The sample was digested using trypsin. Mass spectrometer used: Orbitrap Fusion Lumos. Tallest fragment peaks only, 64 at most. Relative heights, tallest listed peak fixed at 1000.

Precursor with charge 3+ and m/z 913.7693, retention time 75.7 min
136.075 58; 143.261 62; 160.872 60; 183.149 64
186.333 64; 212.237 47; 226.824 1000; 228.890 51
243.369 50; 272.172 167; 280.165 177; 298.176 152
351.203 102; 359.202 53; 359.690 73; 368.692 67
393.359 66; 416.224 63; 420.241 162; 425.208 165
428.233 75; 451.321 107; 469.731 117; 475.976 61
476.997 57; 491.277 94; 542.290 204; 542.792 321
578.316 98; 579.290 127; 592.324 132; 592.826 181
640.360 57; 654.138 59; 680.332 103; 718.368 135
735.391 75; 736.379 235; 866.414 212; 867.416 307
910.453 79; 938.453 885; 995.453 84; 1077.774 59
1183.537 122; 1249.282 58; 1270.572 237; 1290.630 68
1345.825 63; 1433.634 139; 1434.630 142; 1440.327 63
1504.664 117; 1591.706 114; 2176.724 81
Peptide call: [+304.2071]-N[+0.9840]ASGTMAPLSAYSSTEWTYGSPR
Assignment confidence: high, 99%
Modified residues: a TMTpro tag on the N-terminus and deamidation on N1 | Formula: C113[13C]7H180N28[15N]2O41S | Calculated monoisotopic mass: 2738.2819 Da | Mass error: +1.5 ppm | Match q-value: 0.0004 | Measured neutral mass: 2738.286 Da | Residues whose order the peaks leave open: G4-T5, P8-L9, S14-T15, P22-R23
Peak assignments:
* 272.172 = y2
* 359.202 = y3
* 416.224 = y4
* 579.290 = y5
* 680.332 = y6
* 866.414 = y7
* 995.453 = y8
* 1183.537 = y10
* 1270.572 = y11
* 1433.634 = y12
* 1504.664 = y13
* 1591.706 = y14
* 420.241 = b1
* 491.277 = b2
* 578.316 = b3
* 736.379 = b5
* 867.416 = b6
* 938.453 = b7
* 718.368 = b5-H2O
* 280.165 = int PLS-H2O
* 298.176 = int PLS
* 136.075 = immonium Y
* 1434.630 = y12 iso1